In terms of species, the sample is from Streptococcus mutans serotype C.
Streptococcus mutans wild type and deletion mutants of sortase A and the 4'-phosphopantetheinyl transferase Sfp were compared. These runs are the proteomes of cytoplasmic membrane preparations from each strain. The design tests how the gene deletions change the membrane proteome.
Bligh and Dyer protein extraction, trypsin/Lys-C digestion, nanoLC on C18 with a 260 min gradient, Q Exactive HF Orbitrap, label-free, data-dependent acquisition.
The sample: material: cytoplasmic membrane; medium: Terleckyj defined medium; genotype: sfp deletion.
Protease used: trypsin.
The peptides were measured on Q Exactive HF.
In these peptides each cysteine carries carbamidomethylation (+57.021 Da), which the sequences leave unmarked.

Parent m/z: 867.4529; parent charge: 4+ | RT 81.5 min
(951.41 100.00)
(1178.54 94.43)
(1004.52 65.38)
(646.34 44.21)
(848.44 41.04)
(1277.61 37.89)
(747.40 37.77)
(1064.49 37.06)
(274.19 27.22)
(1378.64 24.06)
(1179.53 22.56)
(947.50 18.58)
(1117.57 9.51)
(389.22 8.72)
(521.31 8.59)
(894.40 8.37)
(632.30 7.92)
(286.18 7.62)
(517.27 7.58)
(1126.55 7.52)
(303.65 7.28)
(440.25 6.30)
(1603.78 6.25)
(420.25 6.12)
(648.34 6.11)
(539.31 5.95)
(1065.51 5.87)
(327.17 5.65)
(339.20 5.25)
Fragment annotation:
389.22,b3
420.25,y4
646.34,y6
747.40,b7
848.44,y8
947.50,y9
1004.52,y10
Rank 1: LFQASTVIDKNKNIDGDEYVVIGVTTPETATK - 90%
Chemical formula: C153H248N38O53; Theoretical neutral mass: 3465.7879 Da; Explained intensity: 33%; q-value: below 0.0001; From protein: 5'-nucleotidase C-terminal domain-containing protein (IGS65_002255, A0AAX1K3E7); Position in protein: 222-253; Taxon: Streptococcus mutans; Neutral mass: 3465.782 Da
Likely also present: LATATVNLGFDDQDVR/2 at m/z 867.94, with y2 274.19, b3 286.18, y5 632.30, y7 894.40, y8 951.41, y9 1064.49, y10 1178.54, y11 1277.61